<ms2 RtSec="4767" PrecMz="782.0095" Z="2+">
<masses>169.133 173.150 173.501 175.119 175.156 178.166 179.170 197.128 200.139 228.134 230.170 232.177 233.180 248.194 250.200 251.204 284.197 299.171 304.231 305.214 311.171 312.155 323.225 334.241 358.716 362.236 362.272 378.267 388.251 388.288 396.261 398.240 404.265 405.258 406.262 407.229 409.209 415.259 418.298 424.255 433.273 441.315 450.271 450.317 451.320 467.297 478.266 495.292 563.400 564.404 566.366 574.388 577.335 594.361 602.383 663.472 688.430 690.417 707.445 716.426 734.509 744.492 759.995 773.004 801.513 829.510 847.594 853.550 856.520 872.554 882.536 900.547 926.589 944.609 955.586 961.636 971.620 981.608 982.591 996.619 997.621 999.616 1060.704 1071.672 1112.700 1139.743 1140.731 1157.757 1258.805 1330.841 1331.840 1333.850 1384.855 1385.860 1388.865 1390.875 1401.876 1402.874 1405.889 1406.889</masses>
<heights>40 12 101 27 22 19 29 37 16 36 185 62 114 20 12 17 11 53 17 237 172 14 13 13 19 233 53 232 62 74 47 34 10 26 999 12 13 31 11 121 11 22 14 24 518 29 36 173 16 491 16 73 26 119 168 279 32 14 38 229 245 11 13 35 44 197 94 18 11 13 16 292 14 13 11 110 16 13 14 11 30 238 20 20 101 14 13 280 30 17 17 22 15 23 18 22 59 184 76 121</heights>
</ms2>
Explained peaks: y1 = 451.320, y2 = 564.404, y3 = 663.472, y4 = 734.509, y5 = 847.594, y6 = 961.636, y7 = 1060.704, y8 = 1157.757, b1 = 406.262, b3 = 602.383, b4 = 716.426, b5 = 829.510, b6 = 900.547, b7 = 999.616, b8 = 1112.700, y6-NH3 = 944.609, y8-NH3 = 1140.731, b6-H2O = 882.536, b7-H2O = 981.608, b7-NH3 = 982.591, a1 = 378.267, a3 = 574.388, a4 = 688.430, a5 = 801.513, a6 = 872.554, a7 = 971.620, precursor-H2O++ = 773.004, PV-CO internal = 169.133, PV internal = 197.128, NL-CO internal = 200.139, NL internal = 228.134, LAV internal = 284.197, NLA internal = 299.171, PVN internal = 311.171, VNLA internal = 398.240, PVNL internal = 424.255, PVNLA internal = 495.292, PVNLAV internal = 594.361, cleaved tag = 305.214
Possible sequences:
1) (+304.21)-TPVNLAVLK(+304.21) (prob. 0.99)
Formula: C60[13C]14H129N13[15N]4O18; Precursor error: -0.5 ppm; Matched intensity: 72%; Observed mass: 1562.004 Da; Residues whose order the peaks leave open: none

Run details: The material is from Rattus norvegicus. Experimental condition: material: whole brain. Protease used: trypsin. MS instrument: Orbitrap Fusion | fragmentation: HCD.